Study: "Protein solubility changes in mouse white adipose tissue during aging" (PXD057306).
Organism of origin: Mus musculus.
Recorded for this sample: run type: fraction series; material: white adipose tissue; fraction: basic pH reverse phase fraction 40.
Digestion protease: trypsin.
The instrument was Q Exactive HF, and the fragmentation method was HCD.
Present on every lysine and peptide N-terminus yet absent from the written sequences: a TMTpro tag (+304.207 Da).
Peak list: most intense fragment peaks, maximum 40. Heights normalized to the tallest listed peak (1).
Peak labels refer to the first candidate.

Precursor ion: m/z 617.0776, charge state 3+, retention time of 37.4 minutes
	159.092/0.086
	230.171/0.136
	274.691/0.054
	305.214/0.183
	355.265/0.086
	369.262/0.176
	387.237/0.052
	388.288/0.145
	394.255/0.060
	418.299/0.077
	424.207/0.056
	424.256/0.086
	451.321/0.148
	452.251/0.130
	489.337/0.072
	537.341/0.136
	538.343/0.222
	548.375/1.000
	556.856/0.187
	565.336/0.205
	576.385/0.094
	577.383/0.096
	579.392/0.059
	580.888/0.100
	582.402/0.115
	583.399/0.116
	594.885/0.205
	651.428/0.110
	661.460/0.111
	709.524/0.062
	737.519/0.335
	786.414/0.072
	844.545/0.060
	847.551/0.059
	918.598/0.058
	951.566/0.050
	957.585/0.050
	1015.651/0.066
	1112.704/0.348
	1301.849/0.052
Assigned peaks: y1 (451.321); y2 (548.375); y2(2+) (274.691); y3 (661.460); y6 (918.598); y7 (1015.651); y8 (1112.704); y8(2+) (556.856); b1 (737.519); b1(2+) (369.262); b5(2+) (538.343); b6(2+) (594.885); b7 (1301.849); b7(2+) (651.428); y5-17 (844.545); a1 (709.524); int PPGSL (452.251); int PPGSLL (565.336); tag ion (305.214)
Hits:
* KPPGSLLPK | 99%
Calculated monoisotopic mass: 1848.2018 Da | Matched intensity: 67% | Cleavages seen: 7 of 8 | Precursor neutral mass: 1848.211 Da